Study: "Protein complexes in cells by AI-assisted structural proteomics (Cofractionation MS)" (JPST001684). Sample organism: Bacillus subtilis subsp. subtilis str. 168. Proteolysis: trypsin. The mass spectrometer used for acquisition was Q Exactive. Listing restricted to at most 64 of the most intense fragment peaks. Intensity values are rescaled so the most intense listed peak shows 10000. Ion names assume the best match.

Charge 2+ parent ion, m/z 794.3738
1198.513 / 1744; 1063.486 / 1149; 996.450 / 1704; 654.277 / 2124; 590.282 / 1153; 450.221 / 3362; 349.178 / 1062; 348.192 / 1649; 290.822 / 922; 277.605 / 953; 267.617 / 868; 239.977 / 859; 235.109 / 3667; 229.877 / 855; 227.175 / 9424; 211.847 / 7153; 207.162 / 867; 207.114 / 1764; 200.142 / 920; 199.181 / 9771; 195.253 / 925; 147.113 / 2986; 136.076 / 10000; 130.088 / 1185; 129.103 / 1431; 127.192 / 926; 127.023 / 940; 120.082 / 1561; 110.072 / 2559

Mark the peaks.
y_1 (147.113) | y_3 (349.178) | y_4 (450.221) | y_6 (654.277) | y_9 (996.450) | y_11 (1198.513) | b_2 (227.175) | y_1-18 (129.103) | y_1-17 (130.088) | y_6-64 (590.282) | a_2 (199.181) | YA-28 internal (207.114) | YA internal (235.109) | LYA internal (348.192) | Y immonium (136.076)

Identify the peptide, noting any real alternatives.
* ILYAMNDLGM[+15.9949]TSDK [98%]

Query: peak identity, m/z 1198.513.
The peak at m/z 1198.513 belongs to y_11, i.e. the last 11 residues (AMNDLGMTSDK), charge 1+.